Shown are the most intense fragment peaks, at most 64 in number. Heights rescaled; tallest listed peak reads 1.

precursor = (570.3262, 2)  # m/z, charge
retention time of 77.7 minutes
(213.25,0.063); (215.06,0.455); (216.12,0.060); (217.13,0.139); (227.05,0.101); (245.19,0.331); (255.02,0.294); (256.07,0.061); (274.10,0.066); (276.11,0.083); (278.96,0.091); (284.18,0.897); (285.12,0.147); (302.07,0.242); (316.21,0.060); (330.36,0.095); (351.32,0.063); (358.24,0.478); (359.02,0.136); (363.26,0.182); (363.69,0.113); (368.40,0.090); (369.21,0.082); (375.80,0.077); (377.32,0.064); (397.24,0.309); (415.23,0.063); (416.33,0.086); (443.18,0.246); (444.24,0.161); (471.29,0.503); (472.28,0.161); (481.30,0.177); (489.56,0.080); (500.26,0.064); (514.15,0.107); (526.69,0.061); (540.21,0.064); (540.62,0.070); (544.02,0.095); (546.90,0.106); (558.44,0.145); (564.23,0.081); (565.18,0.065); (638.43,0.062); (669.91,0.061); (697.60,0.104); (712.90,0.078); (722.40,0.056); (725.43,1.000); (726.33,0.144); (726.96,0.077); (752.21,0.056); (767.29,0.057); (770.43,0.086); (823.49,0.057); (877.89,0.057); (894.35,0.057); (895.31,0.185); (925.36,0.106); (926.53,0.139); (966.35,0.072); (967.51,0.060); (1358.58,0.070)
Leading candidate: DVSIPFIIVH, 0.99
Mods: none; Molecular formula: C55H86N12O14; Monoisotopic mass: 1138.6386 Da; Cleavages seen: 5 of 9; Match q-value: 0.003; From protein: Alpha/beta-Hydrolases superfamily protein (MAGL1, O04083); Residues: 246-255; Protein's organism: Arabidopsis thaliana; Measured neutral mass: 1138.638 Da; Order taken from the database: D1-V2, P5-F6, V9-H10
Peak labels:
725.43: y6+
284.18: b3-H2O+
215.06: b2+
397.24: b4-H2O+
255.02: y2+
302.07: b3+
363.26: y6++
481.30: y4+
726.33: y6+ isotope
925.36: y8+
274.10: a3+
415.23: b4+

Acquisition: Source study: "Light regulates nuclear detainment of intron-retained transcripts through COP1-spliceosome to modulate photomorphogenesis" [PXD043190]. Sample species: Arabidopsis thaliana. Recorded for this sample: genotype: DCS5 overexpression (YFP tag); treatment: immunoprecipitation bait DCS5 (YFP tag). The proteins had been digested by trypsin. MS instrument: Orbitrap Fusion | fragmentation: HCD. Fragments were measured at unit resolution, so match them within 0.5 m/z.